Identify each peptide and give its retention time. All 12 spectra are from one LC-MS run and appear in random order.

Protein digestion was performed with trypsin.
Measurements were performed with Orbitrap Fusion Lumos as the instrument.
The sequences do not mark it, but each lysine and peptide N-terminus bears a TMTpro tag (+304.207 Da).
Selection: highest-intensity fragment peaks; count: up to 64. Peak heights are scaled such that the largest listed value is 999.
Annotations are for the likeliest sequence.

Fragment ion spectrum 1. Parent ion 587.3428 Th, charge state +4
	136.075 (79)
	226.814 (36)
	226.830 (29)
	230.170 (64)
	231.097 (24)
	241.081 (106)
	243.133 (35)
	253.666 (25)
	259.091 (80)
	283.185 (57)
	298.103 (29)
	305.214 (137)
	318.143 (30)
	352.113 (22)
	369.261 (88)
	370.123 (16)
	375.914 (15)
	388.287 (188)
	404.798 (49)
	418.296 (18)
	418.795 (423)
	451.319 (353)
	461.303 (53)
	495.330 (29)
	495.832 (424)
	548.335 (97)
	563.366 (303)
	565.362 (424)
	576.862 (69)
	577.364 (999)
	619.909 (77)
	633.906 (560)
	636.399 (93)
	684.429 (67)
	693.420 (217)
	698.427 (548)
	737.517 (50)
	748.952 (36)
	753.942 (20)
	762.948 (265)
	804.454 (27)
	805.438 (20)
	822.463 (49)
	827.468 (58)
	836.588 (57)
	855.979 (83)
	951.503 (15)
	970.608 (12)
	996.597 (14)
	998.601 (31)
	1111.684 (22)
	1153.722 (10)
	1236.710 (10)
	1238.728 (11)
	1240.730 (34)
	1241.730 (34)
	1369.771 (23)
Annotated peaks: 451.319 is y1+ +K, 565.362 is y2+ +N, 283.185 is y2++, 636.399 is y3+ +A, 693.420 is y4+ +G, 822.463 is y5+ +E, 951.503 is y6+ +E, 737.517 is b1+ +K, 369.261 is b1++, 836.588 is b2+ +V, 418.795 is b2++, 495.832 is b4++ +PG, 1153.722 is b5+ +Y, 577.364 is b5++, 633.906 is b6++ +L, 698.427 is b7++ +E, 762.948 is b8++ +E, 827.468 is b9++ +E, 855.979 is b10++ +G, 548.335 is y2-NH3+, 804.454 is y5-H2O+, 753.942 is b8-H2O++, 231.097 is int EE-CO, 241.081 is int EE-H2O, 243.133 is int LE, 259.091 is int EE, 318.143 is int PGY, 136.075 is imm(Y), 305.214 is tag ion
Ranking:
* KVPGYLEEEGANK	very strong
Elution time: 57.9 minutes

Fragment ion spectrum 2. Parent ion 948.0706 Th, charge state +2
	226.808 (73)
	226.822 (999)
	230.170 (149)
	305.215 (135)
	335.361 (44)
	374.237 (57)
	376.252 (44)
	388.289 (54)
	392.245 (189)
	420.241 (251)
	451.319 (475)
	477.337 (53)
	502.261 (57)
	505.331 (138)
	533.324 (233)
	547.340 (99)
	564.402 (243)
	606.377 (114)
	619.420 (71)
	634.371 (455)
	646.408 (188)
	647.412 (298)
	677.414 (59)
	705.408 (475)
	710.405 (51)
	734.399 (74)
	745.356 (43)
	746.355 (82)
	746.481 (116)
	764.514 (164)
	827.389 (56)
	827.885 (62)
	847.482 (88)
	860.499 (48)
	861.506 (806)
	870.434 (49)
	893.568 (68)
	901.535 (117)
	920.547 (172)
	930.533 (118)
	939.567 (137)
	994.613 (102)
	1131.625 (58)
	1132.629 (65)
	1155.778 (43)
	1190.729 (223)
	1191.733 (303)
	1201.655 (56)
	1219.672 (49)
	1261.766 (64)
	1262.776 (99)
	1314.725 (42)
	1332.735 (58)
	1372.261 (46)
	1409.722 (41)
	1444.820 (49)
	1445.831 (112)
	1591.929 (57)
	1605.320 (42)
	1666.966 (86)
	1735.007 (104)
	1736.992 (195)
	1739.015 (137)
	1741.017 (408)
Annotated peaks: 451.319 is y1+ +K, 564.402 is y2+ +L, 764.514 is y4+ +SL, 893.568 is y5+ +E, 994.613 is y6+ +T, 547.340 is y7++ +V, 1190.729 is y8+ +P, 1261.766 is y9+ +A, 392.245 is b1+ +S, 505.331 is b2+ +L, 634.371 is b3+ +E, 705.408 is b4+ +A, 901.535 is b6+ +PV, 1131.625 is b8+ +TE, 1444.820 is b11+ +SLL, 477.337 is a2+, 606.377 is a3+, 677.414 is a4+, 939.567 is precursor-NH3++, 305.215 is tag ion, 1132.629 is b8+ 13C, 1191.733 is y8+ 13C
Ranking:
* SLEAPVTESLLK	very strong
Elution time: 78.3 minutes

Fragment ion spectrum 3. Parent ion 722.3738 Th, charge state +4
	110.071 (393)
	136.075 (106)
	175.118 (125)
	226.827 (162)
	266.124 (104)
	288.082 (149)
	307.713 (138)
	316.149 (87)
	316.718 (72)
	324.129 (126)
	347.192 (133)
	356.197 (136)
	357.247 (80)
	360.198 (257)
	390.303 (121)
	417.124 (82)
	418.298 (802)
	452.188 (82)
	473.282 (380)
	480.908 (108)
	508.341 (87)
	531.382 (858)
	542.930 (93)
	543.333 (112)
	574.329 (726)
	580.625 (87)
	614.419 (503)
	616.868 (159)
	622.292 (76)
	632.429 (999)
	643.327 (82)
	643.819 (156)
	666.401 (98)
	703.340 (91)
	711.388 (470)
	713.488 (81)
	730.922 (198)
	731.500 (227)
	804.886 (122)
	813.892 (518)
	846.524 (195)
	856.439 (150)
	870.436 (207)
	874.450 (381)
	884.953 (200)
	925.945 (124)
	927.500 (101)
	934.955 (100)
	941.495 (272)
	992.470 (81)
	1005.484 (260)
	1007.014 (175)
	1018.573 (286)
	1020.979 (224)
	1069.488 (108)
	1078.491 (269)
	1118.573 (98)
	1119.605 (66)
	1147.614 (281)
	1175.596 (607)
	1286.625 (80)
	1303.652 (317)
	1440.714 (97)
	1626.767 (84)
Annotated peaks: 175.118 is y1+ +R, 360.198 is y3+ +GQ, 473.282 is y4+ +L, 574.329 is y5+ +T, 711.388 is y6+ +H, 356.197 is y6++, 874.450 is y7+ +Y, 1005.484 is y8+ +M, 1118.573 is y9+ +L, 1175.596 is y10+ +G, 1303.652 is y11+ +Q, 1440.714 is y12+ +H, 480.908 is y12+++, 1626.767 is y14+ +GE, 813.892 is y14++, 542.930 is y14+++, 870.436 is y15++ +I, 580.625 is y15+++, 934.955 is y16++ +E, 992.470 is y17++ +D, 1020.979 is y18++ +G, 1078.491 is y19++ +D, 418.298 is b1+ +I, 531.382 is b2+ +I, 632.429 is b3+ +T, 731.500 is b4+ +V, 846.524 is b5+ +D, 1018.573 is b7+ +GD, 1147.614 is b8+ +E, 856.439 is b13++, 884.953 is b14++ +G, 941.495 is b15++ +L, 1007.014 is b16++ +M, 347.192 is y6-H2O++, 1286.625 is y11-NH3+, 643.327 is y11-H2O++, 643.819 is y11-NH3++, 804.886 is y14-H2O++, 925.945 is y16-H2O++, 1069.488 is y19-H2O++, 614.419 is b3-H2O+, 713.488 is b4-H2O+, 390.303 is a1+, 266.124 is int HQ, 288.082 is int DGD, 316.149 is int TVD, 324.129 is int GEH, 417.124 is int DGDE, 452.188 is int GEHQ, 110.071 is imm(H), 136.075 is imm(Y)
Ranking:
* IITVDGDEIGEHQGLMYHTLGQR	very strong
Elution time: 70.8 minutes

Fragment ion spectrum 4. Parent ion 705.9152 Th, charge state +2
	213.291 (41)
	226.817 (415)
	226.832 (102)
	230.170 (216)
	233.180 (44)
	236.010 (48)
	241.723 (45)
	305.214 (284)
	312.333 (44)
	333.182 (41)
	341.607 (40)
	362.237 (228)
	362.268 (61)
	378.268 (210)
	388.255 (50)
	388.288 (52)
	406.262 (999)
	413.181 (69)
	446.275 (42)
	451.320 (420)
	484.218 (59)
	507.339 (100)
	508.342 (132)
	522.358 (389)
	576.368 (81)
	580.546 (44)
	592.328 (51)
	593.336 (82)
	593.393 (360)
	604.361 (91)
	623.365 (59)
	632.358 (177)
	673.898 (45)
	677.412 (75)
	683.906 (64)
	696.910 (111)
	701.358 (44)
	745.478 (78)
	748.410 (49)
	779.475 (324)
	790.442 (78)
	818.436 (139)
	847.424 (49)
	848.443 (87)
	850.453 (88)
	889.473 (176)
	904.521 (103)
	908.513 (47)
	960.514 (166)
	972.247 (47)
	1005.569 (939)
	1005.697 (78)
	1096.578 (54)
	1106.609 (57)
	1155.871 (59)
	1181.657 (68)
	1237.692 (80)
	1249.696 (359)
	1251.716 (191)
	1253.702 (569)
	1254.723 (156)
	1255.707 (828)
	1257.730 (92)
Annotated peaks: 451.320 is y1+ +K, 522.358 is y2+ +A, 593.393 is y3+ +A, 779.475 is y4+ +W, 908.513 is y5+ +E, 1005.569 is y6+ +P, 406.262 is b1+ +T, 632.358 is b3+ +PE, 818.436 is b4+ +W, 889.473 is b5+ +A, 960.514 is b6+ +A, 576.368 is y3-NH3+, 378.268 is a1+, 604.361 is a3+, 790.442 is a4+, 696.910 is precursor-H2O++, 413.181 is int PEW, 484.218 is int PEWA, 305.214 is tag ion
Ranking:
* TPEWAAK	very strong
Elution time: 56.4 minutes

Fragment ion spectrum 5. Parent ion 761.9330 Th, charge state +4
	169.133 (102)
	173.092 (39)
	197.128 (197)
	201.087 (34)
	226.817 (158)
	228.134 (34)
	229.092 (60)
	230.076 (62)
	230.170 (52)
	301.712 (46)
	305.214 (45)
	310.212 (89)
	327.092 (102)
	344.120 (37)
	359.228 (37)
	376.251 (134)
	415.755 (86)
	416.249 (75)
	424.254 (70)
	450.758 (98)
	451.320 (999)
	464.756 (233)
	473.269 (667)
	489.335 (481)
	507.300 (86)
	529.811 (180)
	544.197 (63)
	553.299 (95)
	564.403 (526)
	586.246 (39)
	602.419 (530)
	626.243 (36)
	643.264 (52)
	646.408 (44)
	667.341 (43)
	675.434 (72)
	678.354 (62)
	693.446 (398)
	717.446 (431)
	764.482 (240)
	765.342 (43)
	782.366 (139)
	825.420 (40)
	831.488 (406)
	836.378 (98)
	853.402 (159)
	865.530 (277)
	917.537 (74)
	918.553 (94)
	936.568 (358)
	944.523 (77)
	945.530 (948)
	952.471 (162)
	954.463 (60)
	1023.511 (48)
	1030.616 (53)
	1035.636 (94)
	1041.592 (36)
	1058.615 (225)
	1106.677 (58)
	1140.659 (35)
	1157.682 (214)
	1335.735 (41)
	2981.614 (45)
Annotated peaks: 451.320 is y1+ +K, 564.403 is y2+ +I, 693.446 is y3+ +E, 764.482 is y4+ +A, 865.530 is y5+ +T, 936.568 is y6+ +A, 1035.636 is y7+ +V, 1106.677 is y8+ +A, 1335.735 is y10+ +ND, 944.523 is y15++, 376.251 is b1+ +A, 489.335 is b2+ +L, 602.419 is b3+ +L, 717.446 is b4+ +D, 831.488 is b5+ +N, 945.530 is b6+ +N, 1058.615 is b7+ +I, 1157.682 is b8+ +V, 675.434 is y3-H2O+, 918.553 is y6-H2O+, 1041.592 is b7-NH3+, 1140.659 is b8-NH3+, 917.537 is a6+, 1030.616 is a7+, 169.133 is int VP-CO, 173.092 is int AT, 197.128 is int VP, 201.087 is int AE, 228.134 is int NI, 229.092 is int NN, 230.076 is int DN, 310.212 is int IVP, 344.120 is int DNN, 424.254 is int NIVP, 553.299 is int PVINE, 667.341 is int PVINEN, 305.214 is tag ion
Ranking:
* ALLDNNIVPVINENDAVATAEIK	very strong
Elution time: 86.4 minutes

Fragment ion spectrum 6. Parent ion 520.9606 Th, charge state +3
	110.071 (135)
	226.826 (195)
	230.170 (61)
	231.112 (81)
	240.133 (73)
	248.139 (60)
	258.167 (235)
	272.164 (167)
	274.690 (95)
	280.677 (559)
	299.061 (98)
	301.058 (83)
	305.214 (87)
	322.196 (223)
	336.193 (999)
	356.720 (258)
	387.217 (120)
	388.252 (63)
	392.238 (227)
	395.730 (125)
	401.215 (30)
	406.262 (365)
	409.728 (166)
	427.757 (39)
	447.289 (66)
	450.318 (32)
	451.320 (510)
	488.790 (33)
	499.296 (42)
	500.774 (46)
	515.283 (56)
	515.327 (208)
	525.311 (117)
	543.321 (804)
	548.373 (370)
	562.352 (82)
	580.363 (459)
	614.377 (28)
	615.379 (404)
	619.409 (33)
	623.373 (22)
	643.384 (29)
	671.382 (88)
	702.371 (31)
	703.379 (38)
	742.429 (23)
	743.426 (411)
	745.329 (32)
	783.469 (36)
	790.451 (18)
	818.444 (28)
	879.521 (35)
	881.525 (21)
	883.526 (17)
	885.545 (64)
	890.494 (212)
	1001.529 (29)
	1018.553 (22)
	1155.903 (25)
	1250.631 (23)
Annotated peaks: 451.320 is y1+ +K, 580.363 is y2+ +E, 743.426 is y3+ +Y, 890.494 is y4+ +F, 1018.553 is y5+ +Q, 406.262 is b1+ +T, 543.321 is b2+ +H, 272.164 is b2++, 671.382 is b3+ +Q, 336.193 is b3++, 818.444 is b4+ +F, 409.728 is b4++, 562.352 is y2-H2O+, 1001.529 is y5-NH3+, 500.774 is y5-H2O++, 525.311 is b2-H2O+, 401.215 is b4-NH3++, 515.327 is a2+, 643.384 is a3+, 790.451 is a4+, 515.283 is precursor-NH3+++, 110.071 is imm(H), 305.214 is tag ion
Ranking:
* THQFYEK	very strong
Elution time: 44.0 minutes

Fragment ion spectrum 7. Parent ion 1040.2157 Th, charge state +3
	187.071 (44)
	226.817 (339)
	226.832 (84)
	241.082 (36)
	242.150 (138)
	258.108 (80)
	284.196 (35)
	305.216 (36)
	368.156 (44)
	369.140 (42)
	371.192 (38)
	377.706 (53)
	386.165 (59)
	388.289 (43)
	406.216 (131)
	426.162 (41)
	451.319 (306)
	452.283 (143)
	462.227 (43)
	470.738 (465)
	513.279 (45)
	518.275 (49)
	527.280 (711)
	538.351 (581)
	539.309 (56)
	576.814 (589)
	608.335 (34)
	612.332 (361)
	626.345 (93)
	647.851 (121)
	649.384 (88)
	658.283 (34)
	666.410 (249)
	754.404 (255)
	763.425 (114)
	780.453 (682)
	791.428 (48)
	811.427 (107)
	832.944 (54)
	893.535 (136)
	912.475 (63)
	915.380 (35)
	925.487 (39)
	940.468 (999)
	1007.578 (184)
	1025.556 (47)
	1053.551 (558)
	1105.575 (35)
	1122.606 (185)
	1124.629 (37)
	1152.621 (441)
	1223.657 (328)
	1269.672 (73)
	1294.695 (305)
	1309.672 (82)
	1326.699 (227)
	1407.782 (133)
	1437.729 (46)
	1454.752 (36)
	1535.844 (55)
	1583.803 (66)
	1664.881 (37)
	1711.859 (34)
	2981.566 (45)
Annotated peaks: 451.319 is y1+ +K, 538.351 is y2+ +S, 666.410 is y3+ +Q, 780.453 is y4+ +N, 893.535 is y5+ +I, 1007.578 is y6+ +N, 1122.606 is y7+ +D, 1269.672 is y8+ +F, 1326.699 is y9+ +G, 1454.752 is y10+ +Q, 1583.803 is y11+ +E, 1711.859 is y12+ +Q, 452.283 is b1+ +F, 539.309 is b2+ +S, 626.345 is b3+ +S, 754.404 is b4+ +Q, 811.427 is b5+ +G, 940.468 is b6+ +E, 1053.551 is b7+ +I, 1152.621 is b8+ +V, 1223.657 is b9+ +A, 1294.695 is b10+ +A, 1407.782 is b11+ +L, 1535.844 is b12+ +Q, 1664.881 is b13+ +E, 649.384 is y3-NH3+, 763.425 is y4-NH3+, 1105.575 is y7-NH3+, 1309.672 is y9-NH3+, 1437.729 is y10-NH3+, 608.335 is b3-H2O+, 912.475 is a6+, 1025.556 is a7+, 1124.629 is a8+, 187.071 is int GE, 242.150 is int LQ, 258.108 is int QE, 284.196 is int IVA, 368.156 is int QEQ-H2O, 371.192 is int LQE, 386.165 is int QEQ, 305.216 is tag ion
Ranking:
* FSSQGEIVAALQEQGFDNINQSK	very strong
Elution time: 83.9 minutes

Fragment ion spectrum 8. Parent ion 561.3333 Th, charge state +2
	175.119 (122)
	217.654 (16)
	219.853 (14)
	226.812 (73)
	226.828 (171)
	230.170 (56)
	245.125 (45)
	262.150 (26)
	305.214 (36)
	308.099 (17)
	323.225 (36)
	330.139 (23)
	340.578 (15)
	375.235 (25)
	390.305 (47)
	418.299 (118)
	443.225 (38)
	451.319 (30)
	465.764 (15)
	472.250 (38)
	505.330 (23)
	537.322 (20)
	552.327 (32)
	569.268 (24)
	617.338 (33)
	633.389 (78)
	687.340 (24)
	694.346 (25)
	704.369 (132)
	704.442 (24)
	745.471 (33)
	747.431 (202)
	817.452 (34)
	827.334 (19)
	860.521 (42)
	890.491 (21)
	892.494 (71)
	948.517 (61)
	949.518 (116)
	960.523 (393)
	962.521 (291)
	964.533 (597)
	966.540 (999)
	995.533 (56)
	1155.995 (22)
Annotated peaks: 175.119 is y1+ +R, 262.150 is y2+ +S, 375.235 is y3+ +L, 617.338 is y6+ +GAN, 704.369 is y7+ +S, 418.299 is b1+ +I, 505.330 is b2+ +S, 633.389 is b4+ +GA, 747.431 is b5+ +N, 860.521 is b6+ +L, 245.125 is y2-NH3+, 472.250 is y4-NH3+, 687.340 is y7-NH3+, 390.305 is a1+, 552.327 is precursor-H2O++, 330.139 is int SGAN, 305.214 is tag ion
Ranking:
* ISGANLSR	very strong
Elution time: 43.8 minutes

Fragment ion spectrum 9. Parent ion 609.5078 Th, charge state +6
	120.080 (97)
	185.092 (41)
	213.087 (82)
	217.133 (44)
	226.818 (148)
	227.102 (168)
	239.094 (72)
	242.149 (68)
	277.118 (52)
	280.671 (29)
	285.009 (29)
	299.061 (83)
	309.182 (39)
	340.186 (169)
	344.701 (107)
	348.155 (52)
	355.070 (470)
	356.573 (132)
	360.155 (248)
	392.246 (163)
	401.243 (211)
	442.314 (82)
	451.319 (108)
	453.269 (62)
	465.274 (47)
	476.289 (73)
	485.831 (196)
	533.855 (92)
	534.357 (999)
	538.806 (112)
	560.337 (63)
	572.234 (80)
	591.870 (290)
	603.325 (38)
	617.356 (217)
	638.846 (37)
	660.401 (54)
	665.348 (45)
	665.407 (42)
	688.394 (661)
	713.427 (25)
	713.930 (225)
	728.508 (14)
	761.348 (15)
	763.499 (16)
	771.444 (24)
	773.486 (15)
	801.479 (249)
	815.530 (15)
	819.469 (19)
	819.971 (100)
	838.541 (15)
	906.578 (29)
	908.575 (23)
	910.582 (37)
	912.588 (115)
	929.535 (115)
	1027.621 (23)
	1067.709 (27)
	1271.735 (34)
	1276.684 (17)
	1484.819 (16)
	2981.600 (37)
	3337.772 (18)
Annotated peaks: 451.319 is y1+ +K, 442.314 is y2++ +K, 485.831 is y3++ +S, 1067.709 is y4+ +P, 534.357 is y4++, 356.573 is y4+++, 591.870 is y5++ +D, 665.407 is y6++ +F, 713.930 is y7++ +P, 476.289 is y7+++, 771.444 is y8++ +D, 819.971 is y9++ +P, 392.246 is b1+ +S, 560.337 is b3+ +PA, 617.356 is b4+ +G, 688.394 is b5+ +A, 801.479 is b6+ +I, 929.535 is b7+ +Q, 1276.684 is b10+ +FEA, 660.401 is a5+, 773.486 is a6+, 185.092 is int PS, 213.087 is int PD, 227.102 is int PE, 242.149 is int IQ, 277.118 is int FE, 340.186 is int PEI, 348.155 is int FEA, 360.155 is int DPF, 453.269 is int PEII, 572.234 is int PDPFD, 665.348 is int PEIIPD, 120.080 is imm(F)
Ranking:
* SPAGAIQFEAVDAPEIIPDPFDPSKK	very strong
Elution time: 88.0 minutes

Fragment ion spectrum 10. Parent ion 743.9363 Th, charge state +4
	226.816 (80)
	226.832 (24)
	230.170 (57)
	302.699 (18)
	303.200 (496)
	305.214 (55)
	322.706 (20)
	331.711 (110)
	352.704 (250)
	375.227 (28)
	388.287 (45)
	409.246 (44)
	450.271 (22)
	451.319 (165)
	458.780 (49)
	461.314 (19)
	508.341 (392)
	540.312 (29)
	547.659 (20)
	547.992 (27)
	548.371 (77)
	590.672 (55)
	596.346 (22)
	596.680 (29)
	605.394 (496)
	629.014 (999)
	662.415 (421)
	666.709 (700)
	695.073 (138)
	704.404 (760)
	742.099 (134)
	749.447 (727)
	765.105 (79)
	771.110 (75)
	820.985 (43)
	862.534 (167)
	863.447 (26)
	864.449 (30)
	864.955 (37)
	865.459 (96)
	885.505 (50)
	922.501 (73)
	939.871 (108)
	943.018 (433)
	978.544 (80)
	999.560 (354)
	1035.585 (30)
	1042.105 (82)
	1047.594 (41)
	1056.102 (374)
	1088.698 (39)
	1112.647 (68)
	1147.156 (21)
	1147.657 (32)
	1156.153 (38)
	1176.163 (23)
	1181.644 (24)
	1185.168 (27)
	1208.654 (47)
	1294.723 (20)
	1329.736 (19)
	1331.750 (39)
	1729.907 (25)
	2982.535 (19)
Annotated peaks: 451.319 is y1+ +K, 508.341 is y2+ +G, 605.394 is y3+ +P, 303.200 is y3++, 662.415 is y4+ +G, 331.711 is y4++, 749.447 is y5+ +S, 375.227 is y5++, 862.534 is y6+ +I, 1088.698 is y8+ +LL, 461.314 is b1+ +R, 704.404 is b3+ +QD, 352.704 is b3++, 409.246 is b4++ +L, 458.780 is b5++ +V, 540.312 is b6++ +Y, 1208.654 is b7+ +E, 820.985 is b8++ +K, 547.659 is b8+++, 885.505 is b9++ +E, 590.672 is b9+++, 943.018 is b10++ +D, 629.014 is b10+++, 999.560 is b11++ +L, 666.709 is b11+++, 1056.102 is b12++ +L, 1112.647 is b13++ +I, 742.099 is b13+++, 1156.153 is b14++ +S, 771.110 is b14+++, 450.271 is b5-NH3++, 1047.594 is b12-NH3++, 1147.156 is b14-H2O++, 1147.657 is b14-NH3++, 1176.163 is b15-NH3++, 305.214 is tag ion, 547.992 is b8+++ 13C
Ranking:
* RQDLVYEKEDLLISGPGK	very strong
Elution time: 71.2 minutes

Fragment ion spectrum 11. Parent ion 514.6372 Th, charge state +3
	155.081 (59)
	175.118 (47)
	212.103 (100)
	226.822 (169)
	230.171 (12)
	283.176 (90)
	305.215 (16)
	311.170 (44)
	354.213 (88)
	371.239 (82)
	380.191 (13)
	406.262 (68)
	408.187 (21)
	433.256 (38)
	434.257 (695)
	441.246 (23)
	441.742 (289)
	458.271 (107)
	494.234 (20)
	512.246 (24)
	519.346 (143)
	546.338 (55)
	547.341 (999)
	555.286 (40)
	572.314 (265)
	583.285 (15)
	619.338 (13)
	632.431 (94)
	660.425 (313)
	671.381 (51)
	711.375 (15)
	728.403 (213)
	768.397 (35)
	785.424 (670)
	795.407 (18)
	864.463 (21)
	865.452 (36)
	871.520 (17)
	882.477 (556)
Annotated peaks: 175.118 is y1+ +R, 371.239 is y3+ +PV, 458.271 is y4+ +S, 572.314 is y5+ +N, 671.381 is y6+ +V, 728.403 is y7+ +G, 785.424 is y8+ +G, 882.477 is y9+ +P, 441.742 is y9++, 434.257 is b1+ +E, 547.341 is b2+ +L, 660.425 is b3+ +I, 871.520 is b6+ +PGG, 354.213 is y3-NH3+, 441.246 is y4-NH3+, 555.286 is y5-NH3+, 711.375 is y7-NH3+, 768.397 is y8-NH3+, 864.463 is y9-H2O+, 865.452 is y9-NH3+, 406.262 is a1+, 519.346 is a2+, 632.431 is a3+, 155.081 is int PG, 212.103 is int PGG, 311.170 is int PGGV, 512.246 is int PGGVNS, 305.215 is tag ion
Ranking:
* ELIPGGVNSPVR	very strong
Elution time: 63.0 minutes

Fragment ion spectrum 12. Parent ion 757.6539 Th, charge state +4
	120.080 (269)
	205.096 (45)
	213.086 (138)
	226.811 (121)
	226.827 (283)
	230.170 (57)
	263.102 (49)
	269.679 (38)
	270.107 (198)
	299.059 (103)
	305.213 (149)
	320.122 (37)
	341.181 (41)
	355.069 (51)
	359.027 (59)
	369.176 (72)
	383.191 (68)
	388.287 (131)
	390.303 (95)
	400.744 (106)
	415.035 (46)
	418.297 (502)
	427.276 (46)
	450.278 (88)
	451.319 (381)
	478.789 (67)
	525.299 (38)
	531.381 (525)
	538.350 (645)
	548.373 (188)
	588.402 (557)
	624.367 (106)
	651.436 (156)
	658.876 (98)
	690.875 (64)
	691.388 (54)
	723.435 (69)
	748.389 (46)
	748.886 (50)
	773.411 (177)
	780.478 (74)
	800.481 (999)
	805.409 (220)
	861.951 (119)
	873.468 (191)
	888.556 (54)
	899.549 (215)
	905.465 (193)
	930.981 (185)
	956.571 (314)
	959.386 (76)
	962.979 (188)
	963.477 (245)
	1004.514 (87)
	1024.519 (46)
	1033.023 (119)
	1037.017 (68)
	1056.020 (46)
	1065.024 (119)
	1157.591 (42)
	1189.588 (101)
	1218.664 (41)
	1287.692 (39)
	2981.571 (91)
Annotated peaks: 451.319 is y1+ +K, 538.350 is y2+ +S, 269.679 is y2++, 651.436 is y3+ +L, 780.478 is y4+ +E, 690.875 is y9++, 748.389 is y10++ +D, 805.409 is y11++ +N, 861.951 is y12++ +I, 905.465 is y13++ +S, 962.979 is y14++ +D, 1065.024 is y16++ +GF, 418.297 is b1+ +L, 531.381 is b2+ +L, 588.402 is b3+ +G, 800.481 is b5+ +PD, 899.549 is b6+ +V, 956.571 is b7+ +G, 1218.664 is b9+ +FD, 1024.519 is b16++, 658.876 is y9-CH4SO++, 773.411 is y11-CH4SO++, 873.468 is y13-CH4SO++, 930.981 is y14-CH4SO++, 1033.023 is y16-CH4SO++, 1056.020 is y16-H2O++, 1287.692 is b10-H2O+, 390.303 is a1+, 205.096 is int GF, 213.086 is int PD, 263.102 is int FD, 270.107 is int GPD, 320.122 is int GFD, 369.176 is int GPDV, 383.191 is int LGPD, 120.080 is imm(F), 305.213 is tag ion, 748.886 is y10++ 13C, 963.477 is y14++ 13C
Ranking:
* LLGPDVGFDSINDRPM(ox)AEELSK	very strong
Elution time: 79.2 minutes